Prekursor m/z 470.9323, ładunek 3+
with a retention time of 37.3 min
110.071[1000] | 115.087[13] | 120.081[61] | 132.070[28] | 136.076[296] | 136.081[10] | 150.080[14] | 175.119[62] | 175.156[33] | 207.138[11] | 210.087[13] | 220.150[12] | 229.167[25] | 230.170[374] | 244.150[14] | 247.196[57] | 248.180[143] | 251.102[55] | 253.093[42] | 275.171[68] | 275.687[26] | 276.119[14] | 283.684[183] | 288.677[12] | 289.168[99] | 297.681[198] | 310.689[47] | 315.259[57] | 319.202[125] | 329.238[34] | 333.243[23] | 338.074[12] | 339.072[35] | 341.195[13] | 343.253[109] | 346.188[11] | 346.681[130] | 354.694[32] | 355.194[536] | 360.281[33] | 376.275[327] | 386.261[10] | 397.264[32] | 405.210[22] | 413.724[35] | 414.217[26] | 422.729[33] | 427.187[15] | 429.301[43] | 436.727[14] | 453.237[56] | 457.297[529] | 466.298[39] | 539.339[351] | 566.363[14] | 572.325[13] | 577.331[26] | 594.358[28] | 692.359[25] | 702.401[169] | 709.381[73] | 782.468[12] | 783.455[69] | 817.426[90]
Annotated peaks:
m/z 110.07: imm H
m/z 136.08: imm Y
m/z 230.17: cleaved tag
m/z 253.09: int. HD
m/z 288.68: b3-H2O++
m/z 289.17: b3-NH3++
m/z 297.68: b3++
m/z 315.26: a1
m/z 343.25: b1
m/z 346.19: b4-H2O++
m/z 346.68: b4-NH3++
m/z 355.19: b4++
m/z 376.28: y1
m/z 429.30: a2
m/z 436.73: b5++
m/z 457.30: b2
m/z 539.34: y2
m/z 566.36: a3
m/z 577.33: b3-NH3
m/z 594.36: b3
m/z 692.36: b4-NH3
m/z 702.40: y3
m/z 709.38: b4
m/z 817.43: y4
Leading candidate: [+229.1629]-INHDYYK[+229.1629]
Posterior probability: 0.98
Mods: a TMT 6/10/11-plex tag on the N-terminus and a TMT 6/10/11-plex tag on K7
Elemental formula: C60[13C]8H101N13[15N]2O17
Calculated mass: 1409.7709 Da
Precursor mass error: +3.0 ppm
Matched intensity: 74%
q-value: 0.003
Source protein: Large ribosomal subunit protein uL4 (PF3D7_0507100, Q8I431)
Protein positions: 371-377
Taxon: Plasmodium falciparum
Order not fixed by the main ion series: none

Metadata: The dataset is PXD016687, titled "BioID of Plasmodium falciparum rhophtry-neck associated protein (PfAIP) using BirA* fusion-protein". Sample origin: Plasmodium falciparum. The sample: material: schizont-infected erythrocytes; genotype: PfAIP-2xFKBP-GFP with mCherry-FRB-BirA* ligase; extract: streptavidin enrichment of biotinylated proteins; method: TMT labelling, nanoLC-MS/MS Q Exactive Plus, positive DDA; mixed samples: rapalog-treated and untreated. Digest: trypsin.